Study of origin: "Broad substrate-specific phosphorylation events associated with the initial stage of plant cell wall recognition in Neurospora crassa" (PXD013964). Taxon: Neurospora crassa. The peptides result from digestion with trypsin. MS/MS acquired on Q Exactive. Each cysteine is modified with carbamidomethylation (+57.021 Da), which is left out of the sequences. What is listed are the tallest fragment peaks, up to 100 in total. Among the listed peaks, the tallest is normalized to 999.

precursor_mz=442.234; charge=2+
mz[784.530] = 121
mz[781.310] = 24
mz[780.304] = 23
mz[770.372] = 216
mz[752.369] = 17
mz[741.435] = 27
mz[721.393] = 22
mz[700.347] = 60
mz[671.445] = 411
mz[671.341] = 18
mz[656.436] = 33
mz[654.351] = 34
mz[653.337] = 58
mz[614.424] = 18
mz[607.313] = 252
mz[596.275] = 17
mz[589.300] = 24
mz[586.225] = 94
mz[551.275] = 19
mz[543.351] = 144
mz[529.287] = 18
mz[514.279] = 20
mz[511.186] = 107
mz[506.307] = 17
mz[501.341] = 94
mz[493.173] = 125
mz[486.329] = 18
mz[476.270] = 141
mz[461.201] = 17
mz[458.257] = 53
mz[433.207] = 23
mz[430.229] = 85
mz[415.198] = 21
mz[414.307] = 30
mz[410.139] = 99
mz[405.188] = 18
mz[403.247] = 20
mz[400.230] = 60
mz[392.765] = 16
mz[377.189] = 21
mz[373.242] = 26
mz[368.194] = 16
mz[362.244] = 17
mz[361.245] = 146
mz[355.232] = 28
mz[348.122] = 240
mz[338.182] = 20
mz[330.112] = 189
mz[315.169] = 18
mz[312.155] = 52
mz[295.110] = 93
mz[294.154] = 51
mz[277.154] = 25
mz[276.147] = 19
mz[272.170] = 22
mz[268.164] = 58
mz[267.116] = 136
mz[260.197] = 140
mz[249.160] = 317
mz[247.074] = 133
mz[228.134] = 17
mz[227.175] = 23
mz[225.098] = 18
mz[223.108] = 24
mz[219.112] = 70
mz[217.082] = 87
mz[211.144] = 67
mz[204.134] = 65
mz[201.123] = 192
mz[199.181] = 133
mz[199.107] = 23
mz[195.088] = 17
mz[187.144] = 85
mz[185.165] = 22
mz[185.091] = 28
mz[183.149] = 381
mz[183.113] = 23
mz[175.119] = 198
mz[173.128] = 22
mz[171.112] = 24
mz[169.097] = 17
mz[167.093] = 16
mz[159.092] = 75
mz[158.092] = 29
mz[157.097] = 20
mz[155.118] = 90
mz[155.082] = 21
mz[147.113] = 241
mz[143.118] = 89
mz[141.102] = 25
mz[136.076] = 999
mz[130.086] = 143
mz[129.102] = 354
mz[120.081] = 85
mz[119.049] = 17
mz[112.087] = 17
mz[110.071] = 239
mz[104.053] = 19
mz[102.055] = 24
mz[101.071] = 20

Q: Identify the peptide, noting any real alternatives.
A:
1. IYMDTIK (99%)

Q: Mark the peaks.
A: 104.053 [imm(M)]; 129.102 [y1-H2O]; 130.086 [y1-NH3]; 136.076 [imm(Y)]; 147.113 [y1]; 249.160 [a2]; 260.197 [y2]; 277.154 [b2]; 330.112 [int MDT-H2O]; 348.122 [int MDT]; 361.245 [y3]; 410.139 [int YMD]; 458.257 [y4-H2O]; 476.270 [y4]; 511.186 [int YMDT]; 589.300 [y5-H2O]; 607.313 [y5]; 752.369 [y6-H2O]; 770.372 [y6]

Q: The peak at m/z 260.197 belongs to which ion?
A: What appears at m/z 260.197 is y2, namely the last 2 residues (IK), charge 1+.

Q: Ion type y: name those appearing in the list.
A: y1, y2, y3, y4, y5 and y6.

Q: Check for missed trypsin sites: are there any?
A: No missed cleavages.

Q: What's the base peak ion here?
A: It is imm(Y) at m/z 136.076: the immonium ion of tyrosine.